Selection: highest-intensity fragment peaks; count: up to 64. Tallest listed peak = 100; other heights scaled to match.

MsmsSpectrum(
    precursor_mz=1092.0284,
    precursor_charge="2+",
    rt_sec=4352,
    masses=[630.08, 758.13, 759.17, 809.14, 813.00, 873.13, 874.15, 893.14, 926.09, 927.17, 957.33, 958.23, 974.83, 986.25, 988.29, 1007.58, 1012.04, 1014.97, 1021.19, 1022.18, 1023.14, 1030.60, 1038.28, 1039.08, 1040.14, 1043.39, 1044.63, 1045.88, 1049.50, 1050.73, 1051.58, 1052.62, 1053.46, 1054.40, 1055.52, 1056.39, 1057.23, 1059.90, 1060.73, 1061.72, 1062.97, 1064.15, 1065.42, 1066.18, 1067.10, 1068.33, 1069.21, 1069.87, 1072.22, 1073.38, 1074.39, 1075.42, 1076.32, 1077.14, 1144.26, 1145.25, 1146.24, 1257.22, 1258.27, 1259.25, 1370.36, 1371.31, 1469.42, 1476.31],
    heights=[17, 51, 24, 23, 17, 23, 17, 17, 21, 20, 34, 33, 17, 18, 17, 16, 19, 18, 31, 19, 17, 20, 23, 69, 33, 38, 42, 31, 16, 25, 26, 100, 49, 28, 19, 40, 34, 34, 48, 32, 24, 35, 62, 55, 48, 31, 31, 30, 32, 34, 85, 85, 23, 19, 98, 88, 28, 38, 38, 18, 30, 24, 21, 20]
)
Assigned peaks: 630.08 y5, 758.13 y7, 759.17 y7 13C, 813.00 b7, 873.13 y8, 926.09 b8, 974.83 y18^2, 986.25 y9, 1021.19 b9-H2O, 1039.08 b9, 1040.14 b9 13C, 1144.26 y11, 1145.25 y11 13C, 1257.22 y12, 1370.36 y13, 1371.31 y13 13C, 1469.42 y14
Putative peptide: FSM(ox)N(deam)GC(cam)VLIGTLDGANVEIR
Assignment confidence: 70%
Other candidates: nothing close
Precursor neutral mass: 2182.042 Da

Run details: Untargeted LC-MS runs of samples labelled Opuntia (prickly pear cactus), in two groups coded E and EndoR that were acquired on different occasions. Digestion was done with trypsin. The fragments were produced by CID. Fragments were measured at unit resolution, so match them within 0.5 m/z.